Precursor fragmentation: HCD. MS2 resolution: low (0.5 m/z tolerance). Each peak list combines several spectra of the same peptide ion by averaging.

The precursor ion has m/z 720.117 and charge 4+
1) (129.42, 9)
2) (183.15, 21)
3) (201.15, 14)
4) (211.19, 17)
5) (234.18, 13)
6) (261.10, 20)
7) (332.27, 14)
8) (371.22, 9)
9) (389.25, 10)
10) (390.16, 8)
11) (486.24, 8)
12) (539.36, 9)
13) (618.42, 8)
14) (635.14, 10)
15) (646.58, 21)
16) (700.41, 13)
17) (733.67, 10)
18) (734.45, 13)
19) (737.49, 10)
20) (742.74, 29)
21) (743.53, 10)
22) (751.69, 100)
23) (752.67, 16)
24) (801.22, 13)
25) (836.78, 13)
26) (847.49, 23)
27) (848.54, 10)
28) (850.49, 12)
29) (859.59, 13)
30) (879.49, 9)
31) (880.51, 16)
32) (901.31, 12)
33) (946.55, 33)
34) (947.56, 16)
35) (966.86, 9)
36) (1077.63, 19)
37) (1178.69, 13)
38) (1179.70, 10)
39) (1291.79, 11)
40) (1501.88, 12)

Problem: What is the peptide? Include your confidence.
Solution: LPSDASEFVMEAVPLLTNLLNHHDSK (very high, 99%)

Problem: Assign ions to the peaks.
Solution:
a2	183.15
b2	211.19
y2	234.18
y3-NH3	332.27
y4	486.24
y9^2+ or b10^2+	539.36
y11^2+	646.58
b7	700.41
y6 or b14^2+	737.49
y13^2+	751.69
y14^2+	801.22
y15^2+	836.78
b8	847.49
b8 iso1	848.54
y7	850.49
y16^2+ or b17^2+	901.31
b9	946.55
b9 iso1	947.56
y17^2+	966.86
y9	1077.63
y10	1178.69
y10 iso1	1179.70
y11	1291.79
y13	1501.88

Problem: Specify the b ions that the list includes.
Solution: b2, b7, b8 and b9.

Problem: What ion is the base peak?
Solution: The signal at m/z 751.69 corresponds to y13^2+, namely the last 13 residues (PLLTNLLNHHDSK), charge 2+.